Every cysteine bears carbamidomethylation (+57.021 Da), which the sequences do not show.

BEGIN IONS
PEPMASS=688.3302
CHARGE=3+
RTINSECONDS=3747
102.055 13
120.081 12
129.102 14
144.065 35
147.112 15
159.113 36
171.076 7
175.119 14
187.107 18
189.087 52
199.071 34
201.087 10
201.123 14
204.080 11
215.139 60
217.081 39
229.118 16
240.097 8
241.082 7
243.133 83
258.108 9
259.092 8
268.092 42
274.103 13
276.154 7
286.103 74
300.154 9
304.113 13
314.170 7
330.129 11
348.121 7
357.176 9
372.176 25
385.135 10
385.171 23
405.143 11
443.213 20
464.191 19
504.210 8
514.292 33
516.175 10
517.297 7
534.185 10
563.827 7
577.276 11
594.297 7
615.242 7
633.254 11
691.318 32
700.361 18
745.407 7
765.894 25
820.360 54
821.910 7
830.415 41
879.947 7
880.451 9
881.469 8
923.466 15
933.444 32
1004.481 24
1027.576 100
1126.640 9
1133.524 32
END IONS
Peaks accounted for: 102.06 = imm. E | 129.10 = y1-H2O | 147.11 = y1 | 189.09 = a2 | 199.07 = b2-H2O | 217.08 = b2 | 274.10 = EGS internal | 276.15 = y2 | 286.10 = b3-H2O | 304.11 = b3 | 348.12 = SEM internal | 385.17 = b4-H2O | 405.14 = GSEM internal | 514.29 = y9 2+ | 517.30 = y4 | 563.83 = y10 2+ | 745.41 = y6 | 765.89 = y14 2+ | 830.42 = y15 2+ | 879.95 = y16 2+ | 880.45 = y16 2+ isotope | 923.47 = y17 2+ | 1027.58 = y9 | 1126.64 = y10
Candidate peptides:
#1 DTSVEGSEMVPGKVELQEK isolated at M+1	probable
Molecular formula: C86H144N22O34S
Calculated monoisotopic mass: 2060.9936 Da
Intensity explained: 43%
Cleavages seen: 10 of 18
Protein: Regulator of chromosome condensation (RCC1, P18754)
Location: 102-120
Species: Homo sapiens
Precursor neutral mass: 2061.969 Da (M+1 peak)
Stretches of unproven order: D1-T2, G6-M9, P11-K13, V14-E15, L16-Q17

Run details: The sample was sourced from Homo sapiens. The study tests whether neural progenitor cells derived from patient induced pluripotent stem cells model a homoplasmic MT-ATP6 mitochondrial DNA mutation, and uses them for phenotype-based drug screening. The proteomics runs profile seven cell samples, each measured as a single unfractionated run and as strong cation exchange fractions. Sample details: method: strong cation exchange fractionation; extract: strong cation exchange peptide fraction; fraction: SCX fraction 3. Proteolytic enzyme: trypsin. Fragmented by HCD.